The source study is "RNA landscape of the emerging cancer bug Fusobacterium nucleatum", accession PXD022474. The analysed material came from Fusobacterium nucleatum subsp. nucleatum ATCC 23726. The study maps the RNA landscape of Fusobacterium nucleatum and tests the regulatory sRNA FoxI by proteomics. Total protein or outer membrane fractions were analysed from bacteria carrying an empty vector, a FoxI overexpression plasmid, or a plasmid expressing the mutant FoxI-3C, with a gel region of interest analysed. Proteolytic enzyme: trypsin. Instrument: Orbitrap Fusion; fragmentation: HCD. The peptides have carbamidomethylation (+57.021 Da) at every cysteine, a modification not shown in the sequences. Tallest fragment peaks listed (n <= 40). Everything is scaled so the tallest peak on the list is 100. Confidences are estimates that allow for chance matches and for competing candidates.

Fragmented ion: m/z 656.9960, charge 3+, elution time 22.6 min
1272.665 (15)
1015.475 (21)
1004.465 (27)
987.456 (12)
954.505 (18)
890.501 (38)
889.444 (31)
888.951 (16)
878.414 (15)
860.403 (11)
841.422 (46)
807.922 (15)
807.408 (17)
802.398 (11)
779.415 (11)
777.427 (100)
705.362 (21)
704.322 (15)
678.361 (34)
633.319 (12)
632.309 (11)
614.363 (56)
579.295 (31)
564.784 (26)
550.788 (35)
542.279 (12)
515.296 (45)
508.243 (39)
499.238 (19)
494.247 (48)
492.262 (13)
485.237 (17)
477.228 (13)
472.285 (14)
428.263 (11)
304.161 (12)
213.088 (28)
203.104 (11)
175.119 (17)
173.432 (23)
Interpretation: KYGFHGTSHLYVSGIM(ox)R
Conf.: 99%
Modifications: oxidation on M16; Chemical formula: C89H133N25O24S; Theoretical neutral mass: 1967.9676 Da; Error: -0.7 ppm; Matched intensity: 56%; Cleavages seen: 8 of 16; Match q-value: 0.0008; Protein: Acetate kinase (ackA, Q8RED7); Taxon: Fusobacterium nucleatum; Precursor neutral mass: 1967.966 Da
Ions assigned:
175.119 → y1
492.262 → y4
579.295 → y5
678.361 → y6
841.422 → y7
954.505 → y8
633.319 → b5
878.414 → b8
1015.475 → b9
508.243 → b9++
564.784 → b10++
428.263 → y4-CH4SO
515.296 → y5-CH4SO
614.363 → y6-CH4SO
777.427 → y7-CH4SO
1272.665 → y12-CH4SO
802.398 → y14-NH3++
860.403 → b8-H2O
499.238 → b9-H2O++